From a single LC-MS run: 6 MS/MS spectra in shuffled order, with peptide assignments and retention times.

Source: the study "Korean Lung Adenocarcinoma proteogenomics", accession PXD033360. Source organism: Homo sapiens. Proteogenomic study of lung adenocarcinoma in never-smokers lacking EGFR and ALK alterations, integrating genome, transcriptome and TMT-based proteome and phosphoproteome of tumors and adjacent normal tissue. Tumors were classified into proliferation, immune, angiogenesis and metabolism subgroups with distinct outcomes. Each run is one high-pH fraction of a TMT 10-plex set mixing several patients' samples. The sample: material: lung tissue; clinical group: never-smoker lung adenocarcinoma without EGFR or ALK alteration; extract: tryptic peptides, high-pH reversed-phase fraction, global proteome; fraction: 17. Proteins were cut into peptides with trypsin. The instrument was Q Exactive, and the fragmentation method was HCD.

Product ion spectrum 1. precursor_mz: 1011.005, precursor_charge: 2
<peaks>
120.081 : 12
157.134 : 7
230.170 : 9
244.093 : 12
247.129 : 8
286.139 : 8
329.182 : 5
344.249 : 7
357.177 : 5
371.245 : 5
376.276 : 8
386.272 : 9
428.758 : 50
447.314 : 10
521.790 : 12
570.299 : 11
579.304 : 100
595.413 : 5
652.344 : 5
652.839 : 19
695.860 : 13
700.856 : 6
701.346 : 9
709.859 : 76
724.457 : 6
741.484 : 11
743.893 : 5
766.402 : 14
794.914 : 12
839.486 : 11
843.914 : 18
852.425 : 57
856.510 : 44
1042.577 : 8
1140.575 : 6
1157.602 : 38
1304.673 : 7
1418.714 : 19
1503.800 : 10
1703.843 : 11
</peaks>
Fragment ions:
- 247.129: y(2) +LD
- 386.272: b(1) +(tmt)-R
- 741.484: b(4) +LLE
- 856.510: b(5) +D
- 1042.577: b(7) +GE
- 1157.602: b(8) +D
- 579.304: b(8)^2+
- 1304.673: b(9) +F
- 652.839: b(9)^2+
- 1418.714: b(10) +N
- 709.859: b(10)^2+
- 766.402: b(11)^2+ +L
- 794.914: b(12)^2+ +G
- 1703.843: b(13) +D
- 852.425: b(13)^2+
- 595.413: b(3)-17
- 724.457: b(4)-17
- 839.486: b(5)-17
- 1140.575: b(8)-17
- 570.299: b(8)-18^2+
- 700.856: b(10)-18^2+
- 701.346: b(10)-17^2+
- 843.914: b(13)-17^2+
- 244.093: internal GDA
- 286.139: internal LGD
- 357.177: internal LGDA
- 120.081: imm. F
- 230.170: whole tag
Assignment: (tmt)-RLLEDGEDFNLGDALD (firm, 99%)
Elution time: 167.2 minutes

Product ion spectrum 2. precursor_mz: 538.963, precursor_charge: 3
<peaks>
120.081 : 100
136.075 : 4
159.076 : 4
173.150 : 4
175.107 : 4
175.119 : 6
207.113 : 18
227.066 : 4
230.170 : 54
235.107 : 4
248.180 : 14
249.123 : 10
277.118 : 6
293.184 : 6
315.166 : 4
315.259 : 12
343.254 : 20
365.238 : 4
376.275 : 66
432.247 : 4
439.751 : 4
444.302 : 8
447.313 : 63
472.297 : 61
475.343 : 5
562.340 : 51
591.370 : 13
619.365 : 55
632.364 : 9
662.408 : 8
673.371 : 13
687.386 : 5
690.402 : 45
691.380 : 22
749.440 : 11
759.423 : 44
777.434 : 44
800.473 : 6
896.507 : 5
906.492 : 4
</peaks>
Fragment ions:
- 376.275: y(1) +K(tmt)
- 447.313: y(2) +A
- 562.340: y(3) +D
- 691.380: y(4) +E
- 343.254: b(1) +(tmt)-I
- 472.297: b(2) +E
- 619.365: b(3) +F
- 690.402: b(4) +A
- 777.434: b(5) +S
- 673.371: y(4)-18
- 759.423: b(5)-18
- 906.492: b(6)-18
- 315.259: a(1)
- 444.302: a(2)
- 591.370: a(3)
- 662.408: a(4)
- 749.440: a(5)
- 159.076: internal AS
- 207.113: internal SF-28
- 235.107: internal SF
- 249.123: internal EF-28
- 277.118: internal EF
- 120.081: imm. F
- 230.170: whole tag
Assignment: (tmt)-IEFASFEDAK(tmt) (firm, 99%)
Elution time: 159.5 minutes

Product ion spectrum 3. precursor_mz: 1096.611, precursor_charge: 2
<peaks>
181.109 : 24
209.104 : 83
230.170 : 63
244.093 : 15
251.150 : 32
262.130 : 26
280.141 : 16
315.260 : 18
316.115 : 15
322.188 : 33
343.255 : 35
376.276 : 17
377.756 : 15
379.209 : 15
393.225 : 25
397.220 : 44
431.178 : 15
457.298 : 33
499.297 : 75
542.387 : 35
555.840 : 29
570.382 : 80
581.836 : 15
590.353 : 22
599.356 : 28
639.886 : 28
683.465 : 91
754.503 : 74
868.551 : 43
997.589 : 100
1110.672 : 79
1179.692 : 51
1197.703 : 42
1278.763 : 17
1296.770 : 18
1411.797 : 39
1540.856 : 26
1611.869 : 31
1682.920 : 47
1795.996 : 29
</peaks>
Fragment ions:
- 397.220: y(4)
- 343.255: b(1) +(tmt)-I
- 457.298: b(3) +GG
- 570.382: b(4) +I
- 683.465: b(5) +L
- 754.503: b(6) +A
- 868.551: b(7) +N
- 997.589: b(8) +E
- 1110.672: b(9) +L
- 1197.703: b(10) +S
- 1296.770: b(11) +V
- 1411.797: b(12) +D
- 1540.856: b(13) +E
- 1611.869: b(14) +A
- 1682.920: b(15) +A
- 1795.996: b(16) +L
- 379.209: y(4)-18
- 1179.692: b(10)-18
- 1278.763: b(11)-18
- 315.260: a(1)
- 542.387: a(4)
- 181.109: internal HA-28
- 209.104: internal HA
- 244.093: internal NE
- 251.150: internal LH
- 280.141: internal HAA
- 316.115: internal DEA
- 322.188: internal ALH
- 393.225: internal AALH
- 431.178: internal SVDE
- 230.170: whole tag
Assignment: (tmt)-IGGILANELSVDEAALHAAV (firm, 99%)
Elution time: 178.3 minutes

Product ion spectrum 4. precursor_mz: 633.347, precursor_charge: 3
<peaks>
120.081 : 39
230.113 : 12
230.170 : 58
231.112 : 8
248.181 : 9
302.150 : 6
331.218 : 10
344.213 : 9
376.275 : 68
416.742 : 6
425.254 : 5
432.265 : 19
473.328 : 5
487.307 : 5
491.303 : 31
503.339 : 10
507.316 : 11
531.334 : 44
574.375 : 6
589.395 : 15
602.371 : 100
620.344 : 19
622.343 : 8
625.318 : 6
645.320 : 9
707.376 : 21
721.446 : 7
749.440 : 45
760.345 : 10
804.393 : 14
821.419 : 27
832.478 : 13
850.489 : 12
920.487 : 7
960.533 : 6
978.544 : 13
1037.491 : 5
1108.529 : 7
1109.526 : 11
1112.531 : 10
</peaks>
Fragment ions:
- 376.275: y(1) +K(tmt)
- 491.303: y(2) +D
- 620.344: y(3) +E
- 707.376: y(4) +S
- 821.419: y(5) +N
- 920.487: y(6) +V
- 331.218: b(1) +(tmt)-T
- 432.265: b(2) +T
- 531.334: b(3) +V
- 602.371: b(4) +A
- 749.440: b(5) +F
- 850.489: b(6) +T
- 978.544: b(7) +Q
- 804.393: y(5)-17
- 832.478: b(6)-18
- 960.533: b(7)-18
- 503.339: a(3)
- 574.375: a(4)
- 721.446: a(5)
- 230.113: internal TQ
- 120.081: imm. F
- 230.170: whole tag
Assignment: (tmt)-TTVAFTQVNSEDK(tmt) (firm, 99%)
Elution time: 131.5 minutes

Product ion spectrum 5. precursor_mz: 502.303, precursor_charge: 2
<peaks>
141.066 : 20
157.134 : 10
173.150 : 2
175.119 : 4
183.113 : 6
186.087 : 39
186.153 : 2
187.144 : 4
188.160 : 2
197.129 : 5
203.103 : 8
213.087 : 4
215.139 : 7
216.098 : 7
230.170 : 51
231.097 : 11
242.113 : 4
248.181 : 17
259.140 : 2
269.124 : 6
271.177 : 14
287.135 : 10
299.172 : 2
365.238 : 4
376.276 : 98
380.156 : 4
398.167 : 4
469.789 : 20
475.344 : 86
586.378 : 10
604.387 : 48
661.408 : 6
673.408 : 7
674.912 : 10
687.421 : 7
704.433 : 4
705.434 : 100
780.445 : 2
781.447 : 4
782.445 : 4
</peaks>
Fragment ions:
- 376.276: y(1) +K(tmt)
- 475.344: y(2) +V
- 604.387: y(3) +E
- 705.434: y(4) +T
- 186.087: b(3) +GGA
- 299.172: b(4) +I
- 586.378: y(3)-18
- 687.421: y(4)-18
- 271.177: a(4)
- 187.144: internal IT-28
- 197.129: internal IT-18
- 203.103: internal TE-28
- 213.087: internal TE-18
- 215.139: internal IT
- 231.097: internal TE
- 230.170: whole tag
Assignment: GGAITEVK(tmt) (firm, 99%)
Elution time: 95.5 minutes

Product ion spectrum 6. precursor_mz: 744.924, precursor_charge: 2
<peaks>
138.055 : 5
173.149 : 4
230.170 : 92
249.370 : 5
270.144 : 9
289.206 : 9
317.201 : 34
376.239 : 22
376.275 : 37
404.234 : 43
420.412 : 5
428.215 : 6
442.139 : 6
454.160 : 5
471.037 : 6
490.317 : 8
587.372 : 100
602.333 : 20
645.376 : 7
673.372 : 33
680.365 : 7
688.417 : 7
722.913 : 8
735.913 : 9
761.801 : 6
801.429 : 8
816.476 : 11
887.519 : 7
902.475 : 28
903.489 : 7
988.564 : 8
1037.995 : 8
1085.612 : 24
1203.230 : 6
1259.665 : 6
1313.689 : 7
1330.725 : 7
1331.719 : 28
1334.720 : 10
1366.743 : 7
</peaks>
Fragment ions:
- 376.275: y(1) +K(tmt)
- 490.317: y(2) +N
- 587.372: y(3) +P
- 688.417: y(4) +T
- 816.476: y(6) +AG
- 887.519: y(7) +A
- 988.564: y(8) +T
- 1085.612: y(9) +P
- 317.201: b(1) +(tmt)-S
- 404.234: b(2) +S
- 602.333: b(4) +PT
- 673.372: b(5) +A
- 801.429: b(7) +AG
- 902.475: b(8) +T
- 289.206: a(1)
- 376.239: a(2)
- 645.376: a(5)
- 735.913: prec-18^2+
- 270.144: internal PTA
- 230.170: whole tag
Assignment: (tmt)-SSPTAAGTPNK(tmt) (firm, 99%)
Elution time: 91.3 minutes